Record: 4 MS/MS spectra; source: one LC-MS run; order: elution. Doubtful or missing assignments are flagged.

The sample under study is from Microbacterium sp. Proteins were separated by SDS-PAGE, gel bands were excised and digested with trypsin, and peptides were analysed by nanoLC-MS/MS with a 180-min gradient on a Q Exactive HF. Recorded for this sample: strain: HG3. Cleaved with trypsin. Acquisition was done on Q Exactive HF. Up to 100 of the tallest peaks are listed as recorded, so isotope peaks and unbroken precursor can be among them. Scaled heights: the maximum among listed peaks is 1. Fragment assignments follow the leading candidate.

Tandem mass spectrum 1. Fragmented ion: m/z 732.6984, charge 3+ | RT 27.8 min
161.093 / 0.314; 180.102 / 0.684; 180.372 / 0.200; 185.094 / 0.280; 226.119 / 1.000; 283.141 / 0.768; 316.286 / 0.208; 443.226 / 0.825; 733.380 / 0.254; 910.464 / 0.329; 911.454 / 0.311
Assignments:
161.093: y2
443.226: y5
910.464: b9
283.141: internal PQG
Rank 1: AAKPQSPTEPSSTSPSLSPQGAA [0.60] or anything else [0.40]
Neutral mass: 2195.073 Da

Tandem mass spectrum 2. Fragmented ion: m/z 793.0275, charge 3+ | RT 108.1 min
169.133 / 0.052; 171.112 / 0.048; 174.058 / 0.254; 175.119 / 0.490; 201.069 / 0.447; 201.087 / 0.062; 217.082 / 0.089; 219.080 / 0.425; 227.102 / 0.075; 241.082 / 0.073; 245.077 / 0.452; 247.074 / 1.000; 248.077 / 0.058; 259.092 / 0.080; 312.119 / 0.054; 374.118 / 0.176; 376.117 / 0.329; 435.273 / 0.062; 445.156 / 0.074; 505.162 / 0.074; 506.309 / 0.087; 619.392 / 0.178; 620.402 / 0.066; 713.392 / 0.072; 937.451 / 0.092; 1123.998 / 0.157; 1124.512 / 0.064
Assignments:
175.119: y1
435.273: y3
506.309: y4
619.392: y5
247.074: b2
376.117: b3
505.162: b4
219.080: a2
201.087: internal EA
217.082: internal DE-CO
241.082: internal EE-H2O
245.077: internal DE
259.092: internal EE
374.118: internal DEE
445.156: internal DEEA
248.077: b2+i
620.402: y5+i
Rank 1: MDEEAFDDYDRELELALFR [0.90]
Modified residues: none
Share of listed intensity explained: 74%
Source protein: DUF2469 domain-containing protein (NMQ05_09630, A0ACD4B1N6)
Protein positions: 1-19
Neutral mass: 2376.061 Da

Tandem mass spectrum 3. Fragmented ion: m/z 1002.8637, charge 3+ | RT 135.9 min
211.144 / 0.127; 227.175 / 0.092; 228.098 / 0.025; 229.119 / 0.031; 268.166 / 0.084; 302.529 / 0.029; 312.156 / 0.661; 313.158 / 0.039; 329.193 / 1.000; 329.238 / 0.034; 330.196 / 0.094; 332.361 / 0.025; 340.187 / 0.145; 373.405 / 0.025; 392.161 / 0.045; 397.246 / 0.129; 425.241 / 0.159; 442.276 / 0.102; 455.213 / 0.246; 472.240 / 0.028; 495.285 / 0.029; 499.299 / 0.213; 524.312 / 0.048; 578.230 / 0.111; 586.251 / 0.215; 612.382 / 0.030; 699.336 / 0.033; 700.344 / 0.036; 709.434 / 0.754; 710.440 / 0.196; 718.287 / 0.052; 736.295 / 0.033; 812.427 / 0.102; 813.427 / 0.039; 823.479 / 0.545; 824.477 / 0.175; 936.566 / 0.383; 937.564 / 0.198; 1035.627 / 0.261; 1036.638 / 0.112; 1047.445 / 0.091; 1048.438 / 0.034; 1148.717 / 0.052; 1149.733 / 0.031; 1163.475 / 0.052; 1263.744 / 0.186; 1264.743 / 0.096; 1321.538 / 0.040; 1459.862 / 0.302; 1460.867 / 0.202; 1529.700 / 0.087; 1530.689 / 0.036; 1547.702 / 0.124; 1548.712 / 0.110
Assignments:
329.193: y3
442.276: y4
499.299: y5
612.382: y6
709.434: y7
823.479: y8
936.566: y9
1035.627: y10
1148.717: y11
1263.744: y12
1459.862: y14
227.175: b2
812.427: b7
1547.702: b14
1529.700: b14-H2O
211.144: internal LP
229.119: internal DI
268.166: internal PLG
312.156: internal PVD
340.187: internal PIE
392.161: internal PFM(ox)
425.241: internal PVDI
455.213: internal PIED
578.230: internal PFM(ox)AD
586.251: internal PIEDM
313.158: internal PVD+i
330.196: y3+i
710.440: y7+i
813.427: b7+i
824.477: y8+i
937.564: y9+i
1036.638: y10+i
1264.743: y12+i
1460.867: y14+i
1548.712: b14+i
Rank 1: ILPIEDMPFM(ox)ADGTPVDIVLNPLGIPGR [0.85] or ILPIEDM(ox)PFMADGTPVDIVLNPLGIPGR [0.05]
Positional isomers that this scan does not fully resolve.
Modified residues: oxidation on M10
Share of listed intensity explained: 90%
Neutral mass: 3005.569 Da

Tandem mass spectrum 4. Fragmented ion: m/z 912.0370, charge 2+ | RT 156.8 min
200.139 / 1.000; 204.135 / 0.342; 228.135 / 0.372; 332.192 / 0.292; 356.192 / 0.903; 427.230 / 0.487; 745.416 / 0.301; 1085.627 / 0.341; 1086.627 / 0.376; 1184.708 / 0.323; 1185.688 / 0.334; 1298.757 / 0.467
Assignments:
204.135: y2
332.192: y3
1085.627: y10
1184.708: y11
228.135: b2
356.192: b3
427.230: b4
200.139: a2
1086.627: y10+i
Rank 1: NLQAVLVDLLDLAIQGK [0.90]
Modified residues: none
Share of listed intensity explained: 80%
Neutral mass: 1822.059 Da